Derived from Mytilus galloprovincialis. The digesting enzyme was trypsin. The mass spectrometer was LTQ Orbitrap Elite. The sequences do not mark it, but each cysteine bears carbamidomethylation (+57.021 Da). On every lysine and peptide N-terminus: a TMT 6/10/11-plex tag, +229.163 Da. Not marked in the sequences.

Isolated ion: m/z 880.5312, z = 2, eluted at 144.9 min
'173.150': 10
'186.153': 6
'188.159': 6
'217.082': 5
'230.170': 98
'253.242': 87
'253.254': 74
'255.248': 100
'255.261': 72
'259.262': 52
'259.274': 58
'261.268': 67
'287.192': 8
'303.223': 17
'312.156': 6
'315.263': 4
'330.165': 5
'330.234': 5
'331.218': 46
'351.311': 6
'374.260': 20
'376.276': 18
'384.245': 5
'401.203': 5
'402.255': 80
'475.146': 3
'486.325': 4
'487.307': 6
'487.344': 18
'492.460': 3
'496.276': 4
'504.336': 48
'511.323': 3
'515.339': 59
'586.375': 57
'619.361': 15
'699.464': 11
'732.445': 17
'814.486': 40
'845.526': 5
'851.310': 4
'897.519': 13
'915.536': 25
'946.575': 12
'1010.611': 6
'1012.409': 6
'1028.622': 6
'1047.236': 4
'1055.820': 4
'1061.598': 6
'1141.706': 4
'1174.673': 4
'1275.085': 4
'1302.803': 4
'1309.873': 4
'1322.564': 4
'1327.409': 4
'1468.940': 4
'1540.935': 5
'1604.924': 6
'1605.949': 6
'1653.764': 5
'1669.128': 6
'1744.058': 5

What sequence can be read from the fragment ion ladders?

Taking the precursor at m/z 880.5312 with its charge of 2+, we get a neutral mass of 1759.048 Da.

The y-ion series, read from the C-terminus, with a start of 19.018 (water plus a proton):
y1 376.276: +357.258 = K(+229.16)
y2 504.336: +128.060 = Q
y3 619.361: +115.025 = tentatively D
y4 732.445: +113.084 = L/I
y5 845.526: +113.081 = L/I
y6 946.575: +101.049 = T
y7 1061.598: +115.023 = D
MH+ minus the last y ion: 698.46 = an unassigned stretch

b ions, from the N-terminus, starting at a proton (1.007):
b1 331.218: +330.211 = T with the terminal +229.16
b2 402.255: +71.037 = A
b3 515.339: +113.084 = L/I
b4 586.375: +71.036 = A
b5 699.464: +113.089 = L/I
b6 814.486: +115.022 = D
b7 915.536: +101.050 = T
b8 1028.622: +113.086 = L/I
b9 1141.706: +113.084 = L/I
How far from the last b ion to MH+ minus water? 600.34 = an unassigned stretch

These steps get as far as TALALDTLL<gap 115.025>QK, leaving the gaps open. L is written for L/I.

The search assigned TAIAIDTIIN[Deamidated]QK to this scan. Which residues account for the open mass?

Gap 115.025 -> N[Deamidated] (115.027)
Peptide mass: 1759.050 Da (calculated).

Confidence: very strong, 99%
Peak identities: 217.082 (int DT), 230.170 (whole tag), 303.223 (a1), 312.156 (int IDT-H2O), 330.165 (int IDT), 331.218 (b1), 374.260 (a2), 376.276 (y1), 384.245 (b2-H2O), 401.203 (int AIDT), 402.255 (b2), 486.325 (y2-H2O), 487.307 (y2-NH3), 487.344 (a3), 504.336 (y2), 515.339 (b3), 586.375 (b4), 619.361 (y3), 699.464 (b5), 732.445 (y4), 814.486 (b6), 845.526 (y5), 897.519 (b7-H2O), 915.536 (b7), 946.575 (y6), 1010.611 (b8-H2O), 1028.622 (b8), 1061.598 (y7), 1141.706 (b9)